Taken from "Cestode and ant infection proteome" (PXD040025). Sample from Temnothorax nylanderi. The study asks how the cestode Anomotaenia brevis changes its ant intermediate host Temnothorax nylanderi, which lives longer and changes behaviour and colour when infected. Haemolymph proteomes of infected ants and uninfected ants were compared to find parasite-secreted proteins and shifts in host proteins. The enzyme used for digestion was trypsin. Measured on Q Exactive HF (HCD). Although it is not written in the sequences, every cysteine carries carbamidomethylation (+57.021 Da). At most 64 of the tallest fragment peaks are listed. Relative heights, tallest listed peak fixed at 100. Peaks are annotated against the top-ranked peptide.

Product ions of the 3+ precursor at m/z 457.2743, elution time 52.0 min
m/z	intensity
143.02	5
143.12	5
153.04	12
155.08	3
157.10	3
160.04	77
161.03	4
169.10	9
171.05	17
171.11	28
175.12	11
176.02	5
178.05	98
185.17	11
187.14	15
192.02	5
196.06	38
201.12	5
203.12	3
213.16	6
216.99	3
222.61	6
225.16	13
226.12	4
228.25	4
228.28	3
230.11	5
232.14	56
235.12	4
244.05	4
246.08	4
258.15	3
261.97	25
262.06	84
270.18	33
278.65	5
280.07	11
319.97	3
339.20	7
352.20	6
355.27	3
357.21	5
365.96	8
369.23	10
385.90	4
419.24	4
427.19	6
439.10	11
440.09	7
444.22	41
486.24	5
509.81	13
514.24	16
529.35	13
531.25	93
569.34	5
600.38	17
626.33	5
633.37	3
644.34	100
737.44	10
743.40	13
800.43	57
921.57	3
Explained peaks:
mz,ion
175.12,y1
529.35,y5
600.38,y6
737.44,y7
369.23,y7++
921.57,y9
509.81,y10++
385.90,y11+++
352.20,b3
633.37,b6
187.14,a2
ID: TLHPAIHAGILAR
Match confidence: 90%
Precursor mass error: +1.5 ppm; Matched intensity: 10%; Backbone bonds with an ion: 7 of 12; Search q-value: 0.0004; Precursor neutral mass: 1368.801 Da
Looks chimeric with: LGVLSPDGR (2+, m/z 457.26): b2 171.11, y2 232.14, b3 270.18, y4 444.22, y5 531.25, y6 644.34, y7 743.40, y8 800.43